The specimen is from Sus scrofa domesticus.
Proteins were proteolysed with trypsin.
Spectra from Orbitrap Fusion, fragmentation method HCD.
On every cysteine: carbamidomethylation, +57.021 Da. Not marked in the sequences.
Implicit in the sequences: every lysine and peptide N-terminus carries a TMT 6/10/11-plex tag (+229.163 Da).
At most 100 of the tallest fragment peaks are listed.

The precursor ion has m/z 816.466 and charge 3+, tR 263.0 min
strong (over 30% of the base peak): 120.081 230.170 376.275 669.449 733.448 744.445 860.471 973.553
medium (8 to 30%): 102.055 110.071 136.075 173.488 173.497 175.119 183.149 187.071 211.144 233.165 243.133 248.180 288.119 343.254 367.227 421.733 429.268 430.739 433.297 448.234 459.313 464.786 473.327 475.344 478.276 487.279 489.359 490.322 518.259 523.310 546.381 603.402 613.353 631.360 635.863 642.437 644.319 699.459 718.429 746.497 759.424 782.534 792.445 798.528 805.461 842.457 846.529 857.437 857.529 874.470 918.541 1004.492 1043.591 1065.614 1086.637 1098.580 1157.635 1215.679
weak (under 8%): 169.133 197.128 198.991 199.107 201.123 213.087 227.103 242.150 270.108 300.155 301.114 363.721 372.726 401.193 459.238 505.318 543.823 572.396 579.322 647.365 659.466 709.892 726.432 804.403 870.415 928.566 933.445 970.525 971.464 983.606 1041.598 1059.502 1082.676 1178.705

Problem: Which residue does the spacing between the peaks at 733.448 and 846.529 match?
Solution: Measured gap 113.081 versus residue mass 113.084: a match to leucine or isoleucine (L/I).

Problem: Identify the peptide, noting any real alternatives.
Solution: {"IFPGDTILETGEVIPLM[+15.9949]K": "99%"}

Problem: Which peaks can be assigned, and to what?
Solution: 376.275 = y1, 669.449 = y4-CH4SO, 230.170 = whole tag, 860.471 = b6, 733.448 = y4, 973.553 = b7, 120.081 = Imm-F, 759.424 = b5, 1086.637 = b8, 490.322 = b2, 459.313 = y2-CH4SO, 782.534 = y5-CH4SO, 367.227 = y4++, 842.457 = b6-H2O, 343.254 = b1, 288.119 = ETG internal, 523.310 = y2, 846.529 = y5, 464.786 = y6-NH3++, 102.055 = Imm-E, 1215.679 = b9, 928.566 = y6-NH3, 572.396 = y3-CH4SO, 270.108 = PGD internal, 970.525 = y16-H2O++
Likely interfering peptide: QATTIIADNIIFLSDQVK, charge 3, m/z 816.81; its peaks: 429.268 = b2, 475.344 = y2, 603.402 = y3, 631.360 = b4, 718.429 = y4, 744.445 = b5, 805.461 = y5, 857.529 = b6, 918.541 = y6, 1043.591 = b8, 1065.614 = y7, 1157.635 = b9, 1178.705 = y8